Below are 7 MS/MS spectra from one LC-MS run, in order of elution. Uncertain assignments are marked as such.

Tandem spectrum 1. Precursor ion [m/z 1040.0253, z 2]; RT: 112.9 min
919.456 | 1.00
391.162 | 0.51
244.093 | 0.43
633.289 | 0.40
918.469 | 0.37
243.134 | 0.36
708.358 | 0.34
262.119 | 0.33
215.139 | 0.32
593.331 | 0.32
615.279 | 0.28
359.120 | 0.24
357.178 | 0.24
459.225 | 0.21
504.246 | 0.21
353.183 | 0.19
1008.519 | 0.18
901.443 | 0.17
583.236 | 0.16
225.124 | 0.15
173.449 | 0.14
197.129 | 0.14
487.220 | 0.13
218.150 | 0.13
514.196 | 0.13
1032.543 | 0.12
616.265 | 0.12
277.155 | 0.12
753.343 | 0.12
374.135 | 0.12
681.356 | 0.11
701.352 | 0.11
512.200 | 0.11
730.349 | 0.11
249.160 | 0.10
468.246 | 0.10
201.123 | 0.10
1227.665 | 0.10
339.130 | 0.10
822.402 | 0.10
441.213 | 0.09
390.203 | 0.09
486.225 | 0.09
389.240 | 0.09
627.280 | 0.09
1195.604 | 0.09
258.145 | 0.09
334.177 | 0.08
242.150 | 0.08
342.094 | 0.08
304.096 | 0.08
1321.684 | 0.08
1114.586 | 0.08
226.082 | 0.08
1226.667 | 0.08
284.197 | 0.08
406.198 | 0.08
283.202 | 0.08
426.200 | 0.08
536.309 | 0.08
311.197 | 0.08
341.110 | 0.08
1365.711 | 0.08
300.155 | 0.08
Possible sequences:
#1 ELQDDLGLYIPNN[+0.9840]GFLEK - 0.98
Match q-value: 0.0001
Peak labels: 919.456 is y8; 243.134 is b2; 708.358 is y6; 215.139 is a2; 593.331 is y5; 359.120 is internal-QDD; 357.178 is internal-LQD; 353.183 is b3-H2O; 901.443 is y8-H2O; 583.236 is b5-H2O; 225.124 is b2-H2O; 1032.543 is y9; 753.343 is b7-H2O; 822.402 is y7; 390.203 is internal-FLE; 486.225 is b4; 389.240 is y3; 1195.604 is y10; 258.145 is y2-H2O; 334.177 is internal-GLY; 284.197 is internal-LGL; 536.309 is y4; 1365.711 is y12

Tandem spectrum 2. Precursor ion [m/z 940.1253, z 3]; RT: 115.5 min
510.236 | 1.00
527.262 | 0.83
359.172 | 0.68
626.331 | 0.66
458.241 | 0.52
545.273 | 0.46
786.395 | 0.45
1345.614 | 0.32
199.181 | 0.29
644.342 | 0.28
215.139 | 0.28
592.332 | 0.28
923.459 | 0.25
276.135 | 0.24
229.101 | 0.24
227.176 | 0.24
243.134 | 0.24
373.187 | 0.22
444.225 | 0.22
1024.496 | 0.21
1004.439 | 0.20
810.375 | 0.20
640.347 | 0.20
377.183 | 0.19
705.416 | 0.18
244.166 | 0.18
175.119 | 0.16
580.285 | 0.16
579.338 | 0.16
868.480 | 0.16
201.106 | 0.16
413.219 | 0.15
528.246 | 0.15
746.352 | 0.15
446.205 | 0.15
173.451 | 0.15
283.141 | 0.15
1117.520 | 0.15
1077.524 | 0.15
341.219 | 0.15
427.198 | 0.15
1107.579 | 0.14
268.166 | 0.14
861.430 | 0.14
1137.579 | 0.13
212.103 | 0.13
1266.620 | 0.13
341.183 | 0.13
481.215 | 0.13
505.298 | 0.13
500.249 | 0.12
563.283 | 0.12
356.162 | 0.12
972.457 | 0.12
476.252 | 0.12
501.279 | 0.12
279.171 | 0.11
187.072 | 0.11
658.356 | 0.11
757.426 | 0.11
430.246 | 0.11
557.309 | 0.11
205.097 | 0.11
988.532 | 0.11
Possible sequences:
#1 LLFQPGEEYPGGALPMIEEGAMENPK picked at isotope +1 - 0.85
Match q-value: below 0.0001
Peak labels: 1345.614 is y12; 199.181 is a2; 227.176 is b2; 1004.439 is y9; 244.166 is y2; 746.352 is y7; 1117.520 is y10; 1077.524 is b9; 341.183 is y3-NH3

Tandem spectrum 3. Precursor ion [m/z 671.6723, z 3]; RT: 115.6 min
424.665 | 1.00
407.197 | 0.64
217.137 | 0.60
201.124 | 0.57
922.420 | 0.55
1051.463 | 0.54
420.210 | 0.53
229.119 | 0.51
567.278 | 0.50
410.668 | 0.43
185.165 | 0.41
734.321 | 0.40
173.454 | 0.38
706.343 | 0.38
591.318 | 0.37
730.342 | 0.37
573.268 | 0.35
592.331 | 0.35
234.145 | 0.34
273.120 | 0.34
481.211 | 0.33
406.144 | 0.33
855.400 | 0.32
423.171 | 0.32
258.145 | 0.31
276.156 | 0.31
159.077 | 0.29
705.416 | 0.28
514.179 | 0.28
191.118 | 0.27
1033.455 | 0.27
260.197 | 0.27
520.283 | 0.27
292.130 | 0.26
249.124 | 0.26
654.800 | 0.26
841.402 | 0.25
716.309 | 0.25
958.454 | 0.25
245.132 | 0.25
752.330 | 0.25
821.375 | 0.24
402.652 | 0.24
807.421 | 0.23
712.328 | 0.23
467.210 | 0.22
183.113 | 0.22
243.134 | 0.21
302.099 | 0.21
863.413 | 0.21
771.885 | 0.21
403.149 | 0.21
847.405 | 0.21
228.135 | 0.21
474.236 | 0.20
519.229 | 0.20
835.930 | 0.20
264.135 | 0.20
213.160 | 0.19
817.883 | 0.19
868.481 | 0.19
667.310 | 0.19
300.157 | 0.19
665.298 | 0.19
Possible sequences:
#1 TGNAHVTEILAYLSGSTLK plus a calcium ion in place of two protons (+37.947 Da), site not determined - 0.40
Peak labels: 424.665 is b8²⁺; 573.268 is b11²⁺; 592.331 is y6; 273.120 is b3; 159.077 is b2; 705.416 is y7; 260.197 is y2; 654.800 is b12²⁺; 817.883 is b16-H2O²⁺; 868.481 is y8

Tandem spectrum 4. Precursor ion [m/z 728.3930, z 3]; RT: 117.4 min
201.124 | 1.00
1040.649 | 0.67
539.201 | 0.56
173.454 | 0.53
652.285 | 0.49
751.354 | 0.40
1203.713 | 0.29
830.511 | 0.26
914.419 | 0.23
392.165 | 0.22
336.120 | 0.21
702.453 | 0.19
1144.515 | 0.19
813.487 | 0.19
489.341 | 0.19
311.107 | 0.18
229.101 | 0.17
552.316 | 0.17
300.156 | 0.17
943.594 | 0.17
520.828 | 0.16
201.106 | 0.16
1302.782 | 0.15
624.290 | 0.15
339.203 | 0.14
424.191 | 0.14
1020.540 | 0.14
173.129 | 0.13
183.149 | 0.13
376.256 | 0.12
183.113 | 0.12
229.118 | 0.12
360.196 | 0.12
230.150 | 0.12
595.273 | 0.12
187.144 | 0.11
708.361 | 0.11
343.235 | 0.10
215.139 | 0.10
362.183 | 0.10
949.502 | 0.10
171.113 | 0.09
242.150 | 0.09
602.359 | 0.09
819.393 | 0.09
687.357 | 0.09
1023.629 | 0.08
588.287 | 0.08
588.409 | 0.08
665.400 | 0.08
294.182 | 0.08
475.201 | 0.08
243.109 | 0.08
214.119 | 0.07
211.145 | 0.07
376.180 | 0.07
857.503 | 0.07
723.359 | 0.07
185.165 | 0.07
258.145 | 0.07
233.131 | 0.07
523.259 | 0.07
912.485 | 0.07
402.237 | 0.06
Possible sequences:
#1 DIPM[+15.9949]YMIVYPLQNVITKK picked at isotope +1 - 0.55
#2 DIPMYM[+15.9949]IVYPLQNVITKK picked at isotope +1 - 0.45
Same sequence; the site is what is uncertain.
Peak labels (best match): 201.124 is a2; 1040.649 is y9; 539.201 is internal-PM[+15.9949]YM; 652.285 is internal-PM[+15.9949]YMI; 751.354 is internal-PM[+15.9949]YMIV; 1203.713 is y10; 830.511 is y7; 702.453 is y6; 813.487 is y7-NH3; 489.341 is y4; 552.316 is internal-PLQNV; 943.594 is y8; 520.828 is y9²⁺; 1302.782 is y11; 339.203 is internal-PLQ; 376.256 is y3; 229.118 is b2; 360.196 is internal-VYP; 343.235 is internal-ITK; 602.359 is y10²⁺; 1023.629 is y9-NH3; 588.409 is y5; 665.400 is internal-PLQNVI

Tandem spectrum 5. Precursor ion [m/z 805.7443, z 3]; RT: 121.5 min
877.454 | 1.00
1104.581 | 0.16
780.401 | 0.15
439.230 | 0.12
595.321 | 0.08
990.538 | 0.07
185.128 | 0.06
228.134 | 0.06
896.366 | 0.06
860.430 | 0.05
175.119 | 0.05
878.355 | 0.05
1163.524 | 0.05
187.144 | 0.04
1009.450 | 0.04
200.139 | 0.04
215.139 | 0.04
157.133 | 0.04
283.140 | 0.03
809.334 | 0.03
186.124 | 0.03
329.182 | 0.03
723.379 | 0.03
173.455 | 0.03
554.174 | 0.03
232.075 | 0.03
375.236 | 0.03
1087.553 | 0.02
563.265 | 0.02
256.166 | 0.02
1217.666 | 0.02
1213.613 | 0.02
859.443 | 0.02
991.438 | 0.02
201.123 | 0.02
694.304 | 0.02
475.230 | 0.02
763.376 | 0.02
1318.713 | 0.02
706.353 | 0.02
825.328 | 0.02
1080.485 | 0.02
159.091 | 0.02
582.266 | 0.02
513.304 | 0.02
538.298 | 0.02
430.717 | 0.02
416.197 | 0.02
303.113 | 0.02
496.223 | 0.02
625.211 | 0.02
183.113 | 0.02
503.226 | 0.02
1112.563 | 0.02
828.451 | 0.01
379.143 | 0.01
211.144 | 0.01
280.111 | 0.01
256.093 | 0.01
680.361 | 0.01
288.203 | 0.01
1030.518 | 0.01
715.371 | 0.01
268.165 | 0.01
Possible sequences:
#1 LAAC[+57.0215]FM[+15.9949]DSLATLNLPGQGYSIR picked at isotope +1 - 0.90
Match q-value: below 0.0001
Peak labels: 877.454 is y8; 1104.581 is y10; 780.401 is y7; 439.230 is y8²⁺; 595.321 is y5; 990.538 is y9; 185.128 is b2; 228.134 is internal-LN; 860.430 is y8-NH3; 175.119 is y1; 187.144 is internal-TL-CO; 200.139 is internal-LN-CO; 215.139 is internal-TL; 157.133 is a2; 283.140 is internal-PGQ; 329.182 is internal-TLN; 723.379 is y6; 232.075 is internal-AC[+57.0215]; 375.236 is y3; 1087.553 is y10-NH3; 563.265 is b5; 256.166 is b3; 1217.666 is y11; 859.443 is y8-H2O; 201.123 is internal-SL; 763.376 is y7-NH3; 1318.713 is y12; 706.353 is y6-NH3; 825.328 is b7; 538.298 is y4; 430.717 is y8-NH3²⁺; 416.197 is b4; 303.113 is internal-AAC[+57.0215]; 183.113 is internal-SL-H2O; 503.226 is internal-PGQGY; 379.143 is internal-AC[+57.0215]F; 211.144 is internal-LP; 288.203 is y2; 268.165 is internal-LPG

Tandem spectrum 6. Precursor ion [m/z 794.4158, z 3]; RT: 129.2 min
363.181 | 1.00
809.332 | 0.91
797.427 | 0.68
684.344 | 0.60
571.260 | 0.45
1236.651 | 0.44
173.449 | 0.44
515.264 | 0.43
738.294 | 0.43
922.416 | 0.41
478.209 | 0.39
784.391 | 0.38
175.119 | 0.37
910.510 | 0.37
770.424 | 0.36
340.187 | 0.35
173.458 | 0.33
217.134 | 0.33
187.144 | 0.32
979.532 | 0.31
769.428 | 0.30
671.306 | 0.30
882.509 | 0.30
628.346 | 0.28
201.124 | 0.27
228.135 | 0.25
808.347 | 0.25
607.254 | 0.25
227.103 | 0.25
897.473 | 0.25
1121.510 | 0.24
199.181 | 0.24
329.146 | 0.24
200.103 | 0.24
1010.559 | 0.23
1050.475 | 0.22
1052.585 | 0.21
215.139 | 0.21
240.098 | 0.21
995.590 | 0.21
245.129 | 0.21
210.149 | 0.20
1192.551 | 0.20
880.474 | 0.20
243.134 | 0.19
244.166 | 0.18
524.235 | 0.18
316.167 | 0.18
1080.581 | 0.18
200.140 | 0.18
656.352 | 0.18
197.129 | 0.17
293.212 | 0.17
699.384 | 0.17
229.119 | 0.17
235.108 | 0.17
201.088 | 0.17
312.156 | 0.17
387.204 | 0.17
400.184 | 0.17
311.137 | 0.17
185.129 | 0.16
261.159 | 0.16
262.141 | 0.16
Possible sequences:
#1 REGNNLILSM[+15.9949]PELILFDFDK picked at isotope +1 - 0.99
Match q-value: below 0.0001
Peak labels: 797.427 is b7; 684.344 is b6; 571.260 is b5; 1236.651 is y10; 784.391 is y6; 910.510 is b8; 340.187 is internal-PEL; 979.532 is b9-H2O; 769.428 is a7; 671.306 is y5; 897.473 is y7; 1010.559 is y8; 524.235 is y4; 1080.581 is b10-CH4SO; 656.352 is a6; 262.141 is y2

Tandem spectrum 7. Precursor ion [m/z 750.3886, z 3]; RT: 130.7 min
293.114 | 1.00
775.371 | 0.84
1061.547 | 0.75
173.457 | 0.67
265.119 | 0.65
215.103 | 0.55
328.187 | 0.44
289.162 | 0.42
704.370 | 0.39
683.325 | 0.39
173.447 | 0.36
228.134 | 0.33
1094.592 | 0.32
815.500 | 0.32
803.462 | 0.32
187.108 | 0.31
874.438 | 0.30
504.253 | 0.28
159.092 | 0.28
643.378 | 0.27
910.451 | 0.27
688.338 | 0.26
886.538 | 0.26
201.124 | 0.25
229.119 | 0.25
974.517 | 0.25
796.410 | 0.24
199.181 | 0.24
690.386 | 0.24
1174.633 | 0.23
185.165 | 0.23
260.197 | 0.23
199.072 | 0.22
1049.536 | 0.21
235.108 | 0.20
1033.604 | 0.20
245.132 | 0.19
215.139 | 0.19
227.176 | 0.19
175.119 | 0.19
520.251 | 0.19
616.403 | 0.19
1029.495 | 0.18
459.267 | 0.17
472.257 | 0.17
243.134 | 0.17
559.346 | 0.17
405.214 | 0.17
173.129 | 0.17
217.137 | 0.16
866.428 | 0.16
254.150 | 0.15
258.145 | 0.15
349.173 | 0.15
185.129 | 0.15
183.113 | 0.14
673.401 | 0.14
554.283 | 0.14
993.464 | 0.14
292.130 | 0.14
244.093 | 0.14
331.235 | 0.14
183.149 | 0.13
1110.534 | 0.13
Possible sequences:
#1 AGFTLINLETEGQVSGNLDNR picked at isotope +1 - 0.75
#2 AGFTLIN[+0.9840]LETEGQVSGNLDNR - 0.05
The extra dalton could be deamidation or an isotope peak.
Peak labels (best match): 775.371 is y7; 289.162 is y2; 874.438 is y8; 688.338 is y6; 175.119 is y1; 472.257 is b5-H2O

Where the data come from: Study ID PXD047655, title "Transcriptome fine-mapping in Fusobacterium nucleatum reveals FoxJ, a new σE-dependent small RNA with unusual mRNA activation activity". The material is from Fusobacterium nucleatum subsp. nucleatum ATCC 23726. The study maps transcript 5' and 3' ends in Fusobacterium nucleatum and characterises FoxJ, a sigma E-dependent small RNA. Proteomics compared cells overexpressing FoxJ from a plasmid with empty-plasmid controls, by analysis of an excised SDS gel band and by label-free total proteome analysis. Conditions of this sample: strain: ATCC 23726; material: cells; genome: NZ_CP028109.1. Proteins were subjected to digestion with trypsin. The instrument in this experiment was Orbitrap Fusion; ions were fragmented by HCD.